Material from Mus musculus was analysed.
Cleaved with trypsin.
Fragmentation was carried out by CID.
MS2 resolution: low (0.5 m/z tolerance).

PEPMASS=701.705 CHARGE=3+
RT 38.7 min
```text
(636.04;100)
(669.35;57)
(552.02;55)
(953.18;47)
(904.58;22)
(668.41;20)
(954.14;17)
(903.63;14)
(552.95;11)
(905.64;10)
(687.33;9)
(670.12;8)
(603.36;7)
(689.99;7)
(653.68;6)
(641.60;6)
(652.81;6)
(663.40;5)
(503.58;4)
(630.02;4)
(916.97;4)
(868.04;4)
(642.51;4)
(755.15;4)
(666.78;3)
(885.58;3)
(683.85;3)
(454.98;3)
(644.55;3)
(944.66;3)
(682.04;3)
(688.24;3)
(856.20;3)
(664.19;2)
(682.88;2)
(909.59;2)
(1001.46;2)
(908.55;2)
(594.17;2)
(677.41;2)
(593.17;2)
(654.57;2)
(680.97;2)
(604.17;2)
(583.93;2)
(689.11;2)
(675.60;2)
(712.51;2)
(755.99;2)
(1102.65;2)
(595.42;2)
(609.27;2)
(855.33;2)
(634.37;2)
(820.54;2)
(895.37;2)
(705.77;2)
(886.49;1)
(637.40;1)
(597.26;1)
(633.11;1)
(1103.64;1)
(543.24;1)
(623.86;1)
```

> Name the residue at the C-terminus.
Arginine (R)

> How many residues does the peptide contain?
Number of residues: 20.

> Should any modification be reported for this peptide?
Modified: yes (phosphorylation on T9).

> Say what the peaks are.
908.55 y9; 552.02 y11(2+); 755.15 y14(2+); 904.58 y17(2+); 953.18 y18(2+); 636.04 y18(3+); 668.41 y19(3+); 903.63 b9-98; 687.33 b13-18(2+); 669.35 prec-98(3+)

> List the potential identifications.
{"TPPPTTPKT[+79.9663]PPPVAPKPGSR": 0.95}

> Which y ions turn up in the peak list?
y9, y11, y14, y17, y18 and y19.